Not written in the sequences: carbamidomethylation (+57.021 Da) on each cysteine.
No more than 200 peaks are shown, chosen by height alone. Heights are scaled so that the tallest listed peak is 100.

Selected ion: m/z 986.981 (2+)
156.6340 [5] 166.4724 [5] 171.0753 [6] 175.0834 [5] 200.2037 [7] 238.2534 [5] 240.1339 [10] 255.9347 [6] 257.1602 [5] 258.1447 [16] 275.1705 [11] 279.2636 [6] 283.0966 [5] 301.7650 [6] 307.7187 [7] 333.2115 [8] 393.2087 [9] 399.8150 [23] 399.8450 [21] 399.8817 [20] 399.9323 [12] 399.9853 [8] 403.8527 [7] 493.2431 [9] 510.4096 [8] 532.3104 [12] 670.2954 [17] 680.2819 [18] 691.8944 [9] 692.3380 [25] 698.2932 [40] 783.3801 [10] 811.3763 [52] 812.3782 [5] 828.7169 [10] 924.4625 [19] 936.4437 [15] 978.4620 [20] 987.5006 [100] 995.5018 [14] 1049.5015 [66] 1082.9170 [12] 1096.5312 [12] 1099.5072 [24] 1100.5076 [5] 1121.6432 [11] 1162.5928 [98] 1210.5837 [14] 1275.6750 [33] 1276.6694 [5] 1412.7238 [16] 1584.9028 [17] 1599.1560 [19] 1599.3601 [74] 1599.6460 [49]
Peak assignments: 275.17 [y2 +QK]; 532.31 [y5 +GSL]; 692.34 [y6 +C]; 978.46 [y9 +TNA]; 1049.50 [y10 +A]; 1162.59 [y11 +L]; 1275.68 [y12 +I]; 1412.72 [y13 +H]; 698.29 [b6]; 811.38 [b7 +I]; 924.46 [b8 +L]; 995.50 [b9 +A]; 1096.53 [b10 +T]; 1210.58 [b11 +N]; 257.16 [y2-18]; 258.14 [y2-17]; 680.28 [b6-18]; 670.30 [a6]; 783.38 [a7]; 812.38 [b7 iso1]; 1276.67 [y12 iso1]
Best hit: ELGCTHILATNACGSLQK (prob. 99%)
PTMs: only the fixed ones; Formula: C81H137N25O28S2; Share of listed intensity explained: 48%; Cleavages seen: 10 of 17; Measured neutral mass: 1971.947 Da
Probably mixed in: NEQNECVYDTNLCSVK (2+, m/z 986.92): 333.21 [y3]; 493.24 [y4]; 936.44 [y8]; 1099.51 [y9]

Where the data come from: The analysed material came from Schistosoma mansoni. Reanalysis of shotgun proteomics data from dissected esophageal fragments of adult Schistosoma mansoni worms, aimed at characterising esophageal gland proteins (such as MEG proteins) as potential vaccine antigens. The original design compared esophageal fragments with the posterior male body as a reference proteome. Sample conditions: material: esophageal fragment of adult worm; time: adult, 45 days after mouse infection. Proteolytic enzyme: trypsin. Instrument used: Q Exactive HF.